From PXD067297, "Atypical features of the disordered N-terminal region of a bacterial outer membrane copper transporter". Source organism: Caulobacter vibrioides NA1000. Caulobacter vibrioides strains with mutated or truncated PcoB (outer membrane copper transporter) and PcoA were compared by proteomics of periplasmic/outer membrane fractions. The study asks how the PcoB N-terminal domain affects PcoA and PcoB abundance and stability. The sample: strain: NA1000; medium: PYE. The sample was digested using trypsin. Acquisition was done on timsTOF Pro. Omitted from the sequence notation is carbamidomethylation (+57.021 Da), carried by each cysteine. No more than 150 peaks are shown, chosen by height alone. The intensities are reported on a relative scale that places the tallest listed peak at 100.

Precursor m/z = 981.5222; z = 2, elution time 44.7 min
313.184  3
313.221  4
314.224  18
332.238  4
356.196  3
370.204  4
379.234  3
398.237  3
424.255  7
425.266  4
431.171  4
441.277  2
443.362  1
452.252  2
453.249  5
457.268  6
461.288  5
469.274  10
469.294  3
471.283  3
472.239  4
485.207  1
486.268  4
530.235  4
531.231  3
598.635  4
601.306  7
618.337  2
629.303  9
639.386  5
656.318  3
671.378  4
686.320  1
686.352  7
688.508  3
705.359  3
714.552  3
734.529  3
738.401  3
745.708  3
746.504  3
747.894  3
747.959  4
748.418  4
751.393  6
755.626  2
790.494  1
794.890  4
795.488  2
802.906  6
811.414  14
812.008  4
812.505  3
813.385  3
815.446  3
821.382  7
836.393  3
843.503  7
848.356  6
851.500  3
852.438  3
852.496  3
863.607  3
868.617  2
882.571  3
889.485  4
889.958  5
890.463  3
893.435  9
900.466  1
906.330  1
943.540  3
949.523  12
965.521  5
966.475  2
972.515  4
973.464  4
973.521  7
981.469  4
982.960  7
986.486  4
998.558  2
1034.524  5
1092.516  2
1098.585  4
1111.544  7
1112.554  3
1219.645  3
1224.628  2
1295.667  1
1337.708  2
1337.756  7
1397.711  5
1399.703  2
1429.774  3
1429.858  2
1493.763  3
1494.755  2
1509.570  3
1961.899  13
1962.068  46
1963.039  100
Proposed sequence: LAGVQPTALFAM[Oxidation]QSAEAIK (fairly confident)
Mods: oxidation on M12; Formula: C87H144N22O27S; Calculated monoisotopic mass: 1961.0292 Da; Mass error: +0.3 ppm; Explained intensity: 19%; Cleavages seen: 8 of 18; Order not shown by the fragments: L1-V4, P6-T7, M12-Q13, S14-K19
Marked peaks: 313.22 -> y3-H2O, 441.28 -> a5, 452.25 -> b5-NH3, 469.27 -> b5, 601.31 -> y6-NH3, 618.34 -> y6, 738.40 -> b8, 802.91 -> y15-NH3 2+, 811.41 -> y15 2+, 851.50 -> b9, 852.44 -> y16-NH3 2+, 852.50 -> b9 iso1, 893.44 -> y8, 949.52 -> precursor-CH4SO 2+, 972.52 -> precursor-H2O 2+, 998.56 -> b10, 1111.54 -> y10, 1112.55 -> y10 iso1, 1224.63 -> y11, 1295.67 -> y12, 1493.76 -> y14, 1494.76 -> y14 iso1